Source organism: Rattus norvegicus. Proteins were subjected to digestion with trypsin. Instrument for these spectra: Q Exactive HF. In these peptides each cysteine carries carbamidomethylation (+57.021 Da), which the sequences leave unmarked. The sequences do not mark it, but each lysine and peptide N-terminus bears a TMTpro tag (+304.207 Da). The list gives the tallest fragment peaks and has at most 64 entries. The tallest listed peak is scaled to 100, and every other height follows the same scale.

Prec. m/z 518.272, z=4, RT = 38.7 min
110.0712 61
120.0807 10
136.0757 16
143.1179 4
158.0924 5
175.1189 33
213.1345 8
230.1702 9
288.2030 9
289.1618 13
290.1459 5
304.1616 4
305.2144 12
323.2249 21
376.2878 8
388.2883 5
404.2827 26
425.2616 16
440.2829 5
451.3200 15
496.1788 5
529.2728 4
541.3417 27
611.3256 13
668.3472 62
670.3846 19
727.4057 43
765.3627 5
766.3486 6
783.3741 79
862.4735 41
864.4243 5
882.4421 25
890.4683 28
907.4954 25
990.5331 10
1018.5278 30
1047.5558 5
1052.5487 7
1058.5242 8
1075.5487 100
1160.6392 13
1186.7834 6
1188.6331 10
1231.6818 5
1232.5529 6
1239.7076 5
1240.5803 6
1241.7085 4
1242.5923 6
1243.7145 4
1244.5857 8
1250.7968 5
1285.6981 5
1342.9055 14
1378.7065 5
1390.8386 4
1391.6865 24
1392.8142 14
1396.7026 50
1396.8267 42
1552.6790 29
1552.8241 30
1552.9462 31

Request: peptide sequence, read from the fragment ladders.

The precursor has m/z 518.272 and charge 4+, which gives a neutral mass of 2069.059 Da.

Reading from the C-terminal end, the y series starts at water plus a proton (19.018):
y1 175.1189: +156.1011 = R
y2 288.2030: +113.0841 = L/I
y3 425.2616: +137.0586 = H
y? 611.3256: +186.0640 = a gap that may be W, or A + D, or E + G (this step gives no order)
y? 668.3472: +57.0216 = G
y? 783.3741: +115.0269 = D
y? 882.4421: +99.0680 = V
y? 1052.5487: +170.1066 = a gap that may be A + V, or G + L/I (this step gives no order)
What remains between the final y ion and the whole peptide (MH+)? 1017.52 = unidentified residues

b-ion ladder, read starting at the N-terminus, from a single proton (1.007):
b1 404.2827: +403.2754 = V with the terminal +304.21
b2 541.3417: +137.0590 = H
b3 670.3846: +129.0429 = E
b4 727.4057: +57.0211 = G
b5 890.4683: +163.0626 = Y
b6 1018.5278: +128.0595 = Q
b7 1075.5487: +57.0209 = G
b8 1188.6331: +113.0844 = L/I

From these steps alone: VHEGYQGLVDG[186.0640]HLR. Any L could be I.

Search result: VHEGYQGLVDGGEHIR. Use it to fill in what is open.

GE accounts for the 186.0640 gap (calc. 186.064).
Calculated mass 2069.061 Da; observed 2069.059 Da.

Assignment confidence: very strong
What each peak is:
imm. H: 110.0712
imm. Y: 136.0757
y1-NH3: 158.0924
y1: 175.1189
y3 2+: 213.1345
y2: 288.2030
intact tag: 305.2144
a1: 376.2878
b1: 404.2827
y3: 425.2616
b7-H2O 2+: 529.2728
b2: 541.3417
y5: 611.3256
y6: 668.3472
b3: 670.3846
b4: 727.4057
y7-NH3: 766.3486
y7: 783.3741
a5: 862.4735
y8-H2O: 864.4243
y8: 882.4421
b5: 890.4683
a6: 990.5331
b6: 1018.5278
a7: 1047.5558
y10: 1052.5487
b7-NH3: 1058.5242
b7: 1075.5487
a8: 1160.6392
b8: 1188.6331